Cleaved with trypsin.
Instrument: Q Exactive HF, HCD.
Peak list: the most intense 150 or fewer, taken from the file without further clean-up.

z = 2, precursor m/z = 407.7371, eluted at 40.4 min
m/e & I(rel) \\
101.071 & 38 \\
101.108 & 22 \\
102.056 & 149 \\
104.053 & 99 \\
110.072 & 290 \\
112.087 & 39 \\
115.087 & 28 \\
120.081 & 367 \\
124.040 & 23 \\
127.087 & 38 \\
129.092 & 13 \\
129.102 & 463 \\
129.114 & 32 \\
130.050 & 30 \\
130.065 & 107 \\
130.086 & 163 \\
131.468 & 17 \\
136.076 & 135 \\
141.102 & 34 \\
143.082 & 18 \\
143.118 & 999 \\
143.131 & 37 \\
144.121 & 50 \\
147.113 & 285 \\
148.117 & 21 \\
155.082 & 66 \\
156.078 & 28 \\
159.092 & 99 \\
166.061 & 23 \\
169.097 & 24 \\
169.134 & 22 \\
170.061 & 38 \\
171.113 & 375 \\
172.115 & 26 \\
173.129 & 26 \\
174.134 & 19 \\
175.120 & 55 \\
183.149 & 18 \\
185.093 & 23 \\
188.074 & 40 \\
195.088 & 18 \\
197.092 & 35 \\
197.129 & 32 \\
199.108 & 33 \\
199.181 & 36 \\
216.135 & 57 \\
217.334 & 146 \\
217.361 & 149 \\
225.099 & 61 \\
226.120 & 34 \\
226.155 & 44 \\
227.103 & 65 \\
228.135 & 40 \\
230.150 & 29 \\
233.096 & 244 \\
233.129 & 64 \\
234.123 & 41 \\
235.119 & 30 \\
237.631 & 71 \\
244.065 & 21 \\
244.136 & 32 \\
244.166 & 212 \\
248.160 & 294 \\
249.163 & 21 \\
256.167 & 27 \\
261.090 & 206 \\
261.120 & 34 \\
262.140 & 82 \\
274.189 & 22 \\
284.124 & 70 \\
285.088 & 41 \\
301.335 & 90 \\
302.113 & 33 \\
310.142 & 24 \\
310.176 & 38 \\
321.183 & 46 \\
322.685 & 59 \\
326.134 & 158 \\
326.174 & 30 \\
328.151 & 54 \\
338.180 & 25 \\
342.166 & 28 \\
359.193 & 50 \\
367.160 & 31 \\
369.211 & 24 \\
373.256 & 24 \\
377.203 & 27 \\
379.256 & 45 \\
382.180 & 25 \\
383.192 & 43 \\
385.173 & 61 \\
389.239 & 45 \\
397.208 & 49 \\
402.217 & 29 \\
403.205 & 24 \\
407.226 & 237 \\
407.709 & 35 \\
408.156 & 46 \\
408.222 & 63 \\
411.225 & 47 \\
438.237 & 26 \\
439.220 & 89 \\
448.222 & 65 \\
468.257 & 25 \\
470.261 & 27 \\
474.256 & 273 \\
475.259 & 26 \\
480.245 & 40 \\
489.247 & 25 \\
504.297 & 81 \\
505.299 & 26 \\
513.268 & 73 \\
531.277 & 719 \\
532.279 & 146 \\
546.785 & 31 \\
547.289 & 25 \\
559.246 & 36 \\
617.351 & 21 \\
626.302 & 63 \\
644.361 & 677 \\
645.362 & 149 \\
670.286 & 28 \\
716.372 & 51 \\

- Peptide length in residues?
  8 amino acid residues.

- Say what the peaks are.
  147.113  y1
248.160  y2
377.203  y3
474.256  y4
237.631  y4^2
531.277  y5
644.361  y6
322.685  y6^2
171.113  b2
129.102  y1-H2O
130.086  y1-NH3
230.150  y2-H2O
359.193  y3-H2O
513.268  y5-H2O
143.118  a2
127.087  GP-CO internal
155.082  GP internal
199.108  PE-CO internal
227.103  PE internal
284.124  GPE internal
310.142  PET-H2O internal
328.151  PET internal
385.173  GPET internal
397.208  LGPE internal
101.108  imm. K
102.056  imm. E
144.121  a2 iso1
148.117  y1 iso1
172.115  b2 iso1
249.163  y2 iso1
475.259  y4 iso1
532.279  y5 iso1
645.362  y6 iso1

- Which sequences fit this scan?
  GLLGPETK
How sure: almost certain

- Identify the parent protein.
  Disks large-associated protein 3 (Dlgap3, Q6PFD5), residues 350 to 357.

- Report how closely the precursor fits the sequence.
  The deviation from the calculated m/z of 407.7371 is 0.0 ppm.